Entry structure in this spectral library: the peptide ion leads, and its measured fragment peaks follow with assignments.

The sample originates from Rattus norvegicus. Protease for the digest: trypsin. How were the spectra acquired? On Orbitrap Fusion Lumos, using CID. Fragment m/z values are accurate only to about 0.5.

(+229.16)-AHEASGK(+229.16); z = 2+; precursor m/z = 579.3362
221.14 : 18
223.09 : 9
230.18 : 25
267.08 : 12
301.19 : 32 b1
355.08 : 46
356.15 : 26
357.08 : 100
433.29 : 14 y2
438.21 : 26 b2
465.20 : 10
501.17 : 10
503.58 : 9
520.31 : 24 y3
522.23 : 18
524.78 : 9
525.82 : 29
533.75 : 14
546.45 : 10
547.49 : 14
548.39 : 9
556.29 : 14
561.15 : 74
563.06 : 40
564.29 : 9
567.38 : 32 b3
569.24 : 12
570.23 : 83 prec-H2O++
570.89 : 16
591.32 : 40 y4
638.41 : 21 b4
720.39 : 24 y5
725.40 : 10 b5
857.45 : 44 y6
928.51 : 12
999.57 : 54
1000.63 : 13
1001.53 : 32
1002.59 : 18
1003.51 : 10
How sure: confident, 98%

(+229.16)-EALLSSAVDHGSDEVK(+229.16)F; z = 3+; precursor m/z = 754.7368
523.39 : 40 y2
543.24 : 28 b3
574.51 : 51 y8++
577.60 : 25
596.42 : 16
622.53 : 38 y3
623.54 : 21
626.99 : 48 b10++
655.53 : 34 b11++
656.40 : 21
693.93 : 16
698.99 : 25 b12++
699.90 : 100 b16+++
719.05 : 30
723.01 : 36
733.47 : 44
734.59 : 41
739.11 : 21
740.08 : 18
742.85 : 35
743.45 : 33 b5
746.10 : 20
748.90 : 64 prec-H2O+++
784.29 : 23
806.94 : 17
820.86 : 30 b14++
862.02 : 28
866.52 : 23 y5
901.57 : 20 b7
944.45 : 17
952.72 : 17 y16++
953.52 : 23 y6
1000.60 : 29 b8
1010.56 : 66 y7
1011.57 : 32 y7 iso1
1017.47 : 18
1052.96 : 32
1053.75 : 29
1115.66 : 59 b9
1116.66 : 33 b9 iso1
How sure: confident, 99%